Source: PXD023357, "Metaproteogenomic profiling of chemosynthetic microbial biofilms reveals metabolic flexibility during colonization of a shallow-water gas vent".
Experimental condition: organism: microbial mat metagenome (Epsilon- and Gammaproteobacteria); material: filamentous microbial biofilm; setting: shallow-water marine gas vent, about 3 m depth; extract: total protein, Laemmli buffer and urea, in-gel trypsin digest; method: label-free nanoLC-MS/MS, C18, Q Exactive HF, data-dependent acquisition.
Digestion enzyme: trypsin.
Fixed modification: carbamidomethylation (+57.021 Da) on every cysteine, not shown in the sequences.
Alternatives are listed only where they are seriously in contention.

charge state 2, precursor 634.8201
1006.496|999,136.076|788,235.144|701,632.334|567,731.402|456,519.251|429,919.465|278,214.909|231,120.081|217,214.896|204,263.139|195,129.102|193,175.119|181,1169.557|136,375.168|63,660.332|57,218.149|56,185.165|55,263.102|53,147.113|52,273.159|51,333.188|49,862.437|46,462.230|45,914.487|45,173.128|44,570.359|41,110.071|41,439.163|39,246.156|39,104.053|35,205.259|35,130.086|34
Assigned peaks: 175.119 [y1 +R] | 246.156 [y2 +A] | 333.188 [y3 +S] | 462.230 [y4 +E] | 519.251 [y5 +G] | 632.334 [y6 +I] | 731.402 [y7 +V] | 862.437 [y8 +M] | 919.465 [y9 +G] | 1006.496 [y10 +S] | 1169.557 [y11 +Y] | 263.139 [b2 +VY] | 235.144 [a2] | 375.168 [int(SGMV)] | 439.163 [int(YSGM)] | 104.053 [imm. M] | 136.076 [imm. Y]
Proposed peptides:
1. VYSGMVIGESAR	0.99
Molecular formula: C54H89N15O18S | Intensity explained: 78% | Backbone bonds with an ion: 11 of 11 | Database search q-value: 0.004 | Residues the ladder does not order: none